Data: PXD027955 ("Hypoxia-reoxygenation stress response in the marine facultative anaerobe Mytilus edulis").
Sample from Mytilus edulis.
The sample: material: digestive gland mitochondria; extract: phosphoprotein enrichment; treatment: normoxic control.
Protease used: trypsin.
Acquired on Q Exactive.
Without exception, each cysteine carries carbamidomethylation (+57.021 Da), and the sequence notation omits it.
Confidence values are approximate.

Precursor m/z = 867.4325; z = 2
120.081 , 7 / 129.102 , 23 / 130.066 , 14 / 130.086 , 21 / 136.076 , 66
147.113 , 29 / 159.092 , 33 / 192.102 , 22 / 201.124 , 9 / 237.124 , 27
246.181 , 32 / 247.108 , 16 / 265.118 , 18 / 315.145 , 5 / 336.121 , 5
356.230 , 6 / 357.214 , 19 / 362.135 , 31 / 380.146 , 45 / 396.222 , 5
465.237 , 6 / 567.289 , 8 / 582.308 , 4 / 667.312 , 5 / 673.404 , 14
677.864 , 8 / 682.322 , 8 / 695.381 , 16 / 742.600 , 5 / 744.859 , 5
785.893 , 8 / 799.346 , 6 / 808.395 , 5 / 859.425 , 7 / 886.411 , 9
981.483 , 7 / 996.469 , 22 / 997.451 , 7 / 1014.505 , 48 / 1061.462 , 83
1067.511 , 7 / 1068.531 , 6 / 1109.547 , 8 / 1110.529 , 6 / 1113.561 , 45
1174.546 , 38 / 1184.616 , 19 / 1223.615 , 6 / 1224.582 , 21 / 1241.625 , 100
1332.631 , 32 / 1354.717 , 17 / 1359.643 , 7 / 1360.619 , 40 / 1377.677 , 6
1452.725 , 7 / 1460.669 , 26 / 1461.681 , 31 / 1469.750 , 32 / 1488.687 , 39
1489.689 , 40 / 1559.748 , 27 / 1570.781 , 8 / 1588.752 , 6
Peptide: YTDIGAVGFDLWQVK + a sodium ion in place of a proton (+21.982 Da) (site open)
Confidence: good
Source protein: Calreticulin (MEDL_18512, A0A8S3R7D4)
Protein's organism: Mytilus edulis
Observed mass: 1732.850 Da
What each peak is: y11 = 1241.625, b10 = 1061.462, immonium Y = 136.076, y8 = 1014.505, y9 = 1113.561, b3 = 380.146, b13 iso1 = 1489.689, b12 = 1360.619, b13 = 1488.687, b11 = 1174.546, immonium W = 159.092, a12 = 1332.631, y2 = 246.181, y13 = 1469.750, b3-H2O = 362.135, y1 = 147.113, a2 = 237.124, y1-H2O = 129.102, y11-NH3 = 1224.582, y1-NH3 = 130.086, y3-NH3 = 357.214, y10 = 1184.616, b2 = 265.118, y12 = 1354.717, b2-H2O = 247.108, y5 = 673.404, y14(2+) = 785.893, y12(2+) = 677.864, y14 = 1570.781, immonium F = 120.081, y13-NH3 = 1452.725, y3-H2O = 356.230, y11-H2O = 1223.615, int. WQ = 315.145